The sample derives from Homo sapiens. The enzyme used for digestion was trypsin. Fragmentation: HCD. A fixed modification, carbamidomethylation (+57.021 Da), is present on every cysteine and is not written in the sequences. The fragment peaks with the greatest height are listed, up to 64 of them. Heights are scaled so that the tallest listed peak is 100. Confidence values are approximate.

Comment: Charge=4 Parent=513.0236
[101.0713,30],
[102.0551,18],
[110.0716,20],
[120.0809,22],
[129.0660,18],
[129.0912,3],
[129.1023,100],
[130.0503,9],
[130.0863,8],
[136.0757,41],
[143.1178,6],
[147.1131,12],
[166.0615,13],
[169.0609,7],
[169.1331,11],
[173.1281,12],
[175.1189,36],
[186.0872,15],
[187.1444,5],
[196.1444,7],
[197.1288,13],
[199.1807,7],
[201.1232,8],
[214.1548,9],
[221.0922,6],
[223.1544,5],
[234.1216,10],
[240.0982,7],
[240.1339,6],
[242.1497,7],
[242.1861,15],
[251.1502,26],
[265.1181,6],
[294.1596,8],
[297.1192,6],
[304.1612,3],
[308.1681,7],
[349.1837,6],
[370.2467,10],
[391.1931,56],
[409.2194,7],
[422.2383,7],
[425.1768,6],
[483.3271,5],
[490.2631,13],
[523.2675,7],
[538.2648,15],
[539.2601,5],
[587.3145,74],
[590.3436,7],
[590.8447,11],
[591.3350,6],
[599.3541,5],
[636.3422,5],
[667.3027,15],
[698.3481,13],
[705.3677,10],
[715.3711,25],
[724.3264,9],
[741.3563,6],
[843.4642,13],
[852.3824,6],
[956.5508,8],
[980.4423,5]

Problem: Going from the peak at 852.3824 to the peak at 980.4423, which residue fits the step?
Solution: The residue matching the gap of 128.0599 is glutamine (Q), residue mass 128.0586.

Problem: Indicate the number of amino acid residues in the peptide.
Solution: The peptide is 18 residues long.

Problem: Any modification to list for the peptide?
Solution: None to report.

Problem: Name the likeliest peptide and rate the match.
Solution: IHGTEEGQQILKQPVSER
Probability correct: 0.99
Also possible: none

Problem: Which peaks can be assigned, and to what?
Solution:
- y1, 175.1189
- y2, 304.1612
- y3, 391.1931
- y4, 490.2631
- y5, 587.3145
- y5 2+, 294.1596
- y6, 715.3711
- y7, 843.4642
- y7 2+, 422.2383
- y8, 956.5508
- y10 2+, 599.3541
- b2, 251.1502
- b3, 308.1681
- b4, 409.2194
- b5, 538.2648
- b6, 667.3027
- b7, 724.3264
- b8, 852.3824
- b9, 980.4423
- y6-NH3, 698.3481
- y6-H2O 2+, 349.1837
- y10-H2O 2+, 590.3436
- y10-NH3 2+, 590.8447
- a2, 223.1544
- internal-PV-CO, 169.1331
- internal-GQ, 186.0872
- internal-PV, 197.1288
- internal-QI-CO, 214.1548
- internal-QI, 242.1497
- internal-LK, 242.1861
- internal-LKQ, 370.2467
- internal-HGTE, 425.1768
- internal-QILK, 483.3271
- imm Q, 101.0713
- imm E, 102.0551
- imm H, 110.0716